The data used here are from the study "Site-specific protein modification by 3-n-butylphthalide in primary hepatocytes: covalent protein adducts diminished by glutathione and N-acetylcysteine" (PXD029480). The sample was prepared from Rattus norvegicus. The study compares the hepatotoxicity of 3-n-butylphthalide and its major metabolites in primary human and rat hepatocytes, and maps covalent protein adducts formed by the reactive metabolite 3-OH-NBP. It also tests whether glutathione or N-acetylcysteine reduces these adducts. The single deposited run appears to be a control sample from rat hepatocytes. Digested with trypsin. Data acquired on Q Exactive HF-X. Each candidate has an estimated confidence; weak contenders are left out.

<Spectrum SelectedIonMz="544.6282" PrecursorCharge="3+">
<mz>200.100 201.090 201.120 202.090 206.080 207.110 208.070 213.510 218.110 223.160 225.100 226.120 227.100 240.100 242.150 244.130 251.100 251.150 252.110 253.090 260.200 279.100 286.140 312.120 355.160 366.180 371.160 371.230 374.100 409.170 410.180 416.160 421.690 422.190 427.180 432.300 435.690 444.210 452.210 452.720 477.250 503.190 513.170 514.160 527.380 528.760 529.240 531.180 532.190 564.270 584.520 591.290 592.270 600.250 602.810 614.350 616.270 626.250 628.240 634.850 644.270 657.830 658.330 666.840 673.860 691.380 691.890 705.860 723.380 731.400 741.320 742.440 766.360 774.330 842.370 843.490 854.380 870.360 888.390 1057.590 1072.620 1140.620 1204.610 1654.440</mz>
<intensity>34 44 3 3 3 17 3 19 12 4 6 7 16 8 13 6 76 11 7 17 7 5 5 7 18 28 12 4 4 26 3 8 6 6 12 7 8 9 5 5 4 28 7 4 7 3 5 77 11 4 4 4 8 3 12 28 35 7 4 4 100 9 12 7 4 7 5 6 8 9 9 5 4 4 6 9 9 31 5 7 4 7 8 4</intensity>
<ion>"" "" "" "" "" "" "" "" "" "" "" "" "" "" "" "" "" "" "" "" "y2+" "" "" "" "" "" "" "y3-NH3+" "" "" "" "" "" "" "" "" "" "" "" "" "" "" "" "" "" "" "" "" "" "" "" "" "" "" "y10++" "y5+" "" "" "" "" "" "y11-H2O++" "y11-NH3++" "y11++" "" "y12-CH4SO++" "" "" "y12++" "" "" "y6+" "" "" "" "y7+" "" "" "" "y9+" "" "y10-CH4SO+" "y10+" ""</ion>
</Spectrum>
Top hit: SVLQM(+15.99)DVTKPEQIK
Probability: 90%
Share of listed intensity explained: 13%
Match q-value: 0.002
Protein match: Estradiol 17-beta-dehydrogenase 2 (Hsd17b2, Q62730)
Organism: Rattus norvegicus
Observed mass: 1630.863 Da
Peptide ends: one end was not made by the enzyme